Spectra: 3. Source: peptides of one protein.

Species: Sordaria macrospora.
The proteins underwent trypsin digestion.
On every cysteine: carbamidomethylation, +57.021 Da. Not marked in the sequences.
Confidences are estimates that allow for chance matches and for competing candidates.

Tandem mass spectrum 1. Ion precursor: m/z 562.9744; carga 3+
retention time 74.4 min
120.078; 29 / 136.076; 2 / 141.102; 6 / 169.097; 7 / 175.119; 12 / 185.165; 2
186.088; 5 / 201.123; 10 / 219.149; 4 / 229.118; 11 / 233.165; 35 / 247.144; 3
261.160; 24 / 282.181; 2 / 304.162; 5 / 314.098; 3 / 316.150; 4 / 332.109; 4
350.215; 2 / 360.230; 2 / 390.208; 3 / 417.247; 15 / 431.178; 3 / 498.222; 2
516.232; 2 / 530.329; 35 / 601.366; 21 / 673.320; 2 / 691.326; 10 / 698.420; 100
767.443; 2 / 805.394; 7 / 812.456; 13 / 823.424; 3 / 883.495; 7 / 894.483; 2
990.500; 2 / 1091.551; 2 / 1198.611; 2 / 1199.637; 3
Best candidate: LFVESDLANPALLER, very strong, 99%
Interpreted peaks:
- 698.420: y6
- 233.165: a2
- 530.329: y4
- 120.078: imm. F
- 261.160: b2
- 601.366: y5
- 417.247: y3
- 812.456: y7
- 175.119: y1
- 229.118: VE internal
- 691.326: b6
- 201.123: VE-CO internal
- 883.495: y8
- 169.097: PA internal
- 141.102: PA-CO internal
- 304.162: y2
- 186.088: AN internal
- 332.109: ESD internal
- 316.150: VES internal
- 219.149: FV-CO internal
- 431.178: VESD internal
- 314.098: ESD-H2O internal
- 247.144: FV internal
- 360.230: b3
- 282.181: PAL internal
- 673.320: b6-H2O

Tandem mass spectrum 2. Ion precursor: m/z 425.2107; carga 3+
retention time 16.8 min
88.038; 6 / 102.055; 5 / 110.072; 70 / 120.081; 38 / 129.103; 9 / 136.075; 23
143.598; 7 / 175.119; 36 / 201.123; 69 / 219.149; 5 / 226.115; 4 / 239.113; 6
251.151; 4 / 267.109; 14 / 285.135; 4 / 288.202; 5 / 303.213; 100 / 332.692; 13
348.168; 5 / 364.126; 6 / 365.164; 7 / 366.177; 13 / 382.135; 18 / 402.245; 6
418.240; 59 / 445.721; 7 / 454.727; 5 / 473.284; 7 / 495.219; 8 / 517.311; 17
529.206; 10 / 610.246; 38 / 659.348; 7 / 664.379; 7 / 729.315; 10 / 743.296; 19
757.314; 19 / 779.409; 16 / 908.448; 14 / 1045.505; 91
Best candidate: DIHEDFVDKR, very strong, 99%
Interpreted peaks:
- 303.213: y2
- 1045.505: y8
- 110.072: imm. H
- 201.123: a2
- 418.240: y3
- 610.246: b5
- 120.081: imm. F
- 175.119: y1
- 757.314: b6
- 382.135: HED internal
- 517.311: y4
- 779.409: y6
- 267.109: HE internal
- 908.448: y7
- 366.177: b3
- 332.692: y5++
- 729.315: a6
- 529.206: HEDF internal
- 495.219: b4
- 664.379: y5
- 143.598: y2-NH3++
- 445.721: y7-H2O++
- 88.038: a1
- 364.126: HED-H2O internal
- 239.113: HE-CO internal
- 348.168: b3-H2O
- 102.055: imm. E
- 454.727: y7++
- 251.151: IH internal

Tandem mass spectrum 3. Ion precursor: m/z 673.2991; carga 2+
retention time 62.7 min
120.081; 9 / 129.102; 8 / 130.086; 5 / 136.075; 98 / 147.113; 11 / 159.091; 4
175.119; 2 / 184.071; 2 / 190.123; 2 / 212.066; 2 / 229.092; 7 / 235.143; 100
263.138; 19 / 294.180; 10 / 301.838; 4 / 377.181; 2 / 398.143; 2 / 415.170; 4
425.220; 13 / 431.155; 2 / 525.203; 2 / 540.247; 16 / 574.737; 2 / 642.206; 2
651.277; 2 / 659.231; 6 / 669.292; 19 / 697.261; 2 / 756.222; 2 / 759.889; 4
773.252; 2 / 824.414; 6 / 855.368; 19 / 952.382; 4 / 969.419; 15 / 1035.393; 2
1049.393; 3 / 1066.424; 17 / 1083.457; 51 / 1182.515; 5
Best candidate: YVNNWEDMFK, very strong, 99%
Interpreted peaks:
- 235.143: a2
- 136.075: imm. Y
- 1083.457: y8
- 669.292: y5
- 855.368: y6
- 263.138: b2
- 1066.424: y8-NH3
- 540.247: y4
- 969.419: y7
- 425.220: y3
- 147.113: y1
- 294.180: y2
- 120.081: imm. F
- 129.102: y1-H2O
- 229.092: NN internal
- 1182.515: y9
- 130.086: y1-NH3
- 952.382: y7-NH3
- 415.170: NNW internal
- 159.091: imm. W
- 651.277: y5-H2O
- 431.155: WED internal
- 377.181: b3
- 1035.393: b8-NH3

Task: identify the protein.
Squalene synthase (SMACR_07413, A0A8S8ZKQ9).

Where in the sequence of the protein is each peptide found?
LFVESDLANPALLER (196-210), DIHEDFVDKR (229-238), YVNNWEDMFK (249-258).

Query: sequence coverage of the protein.
35 of 484 residues; coverage 7%.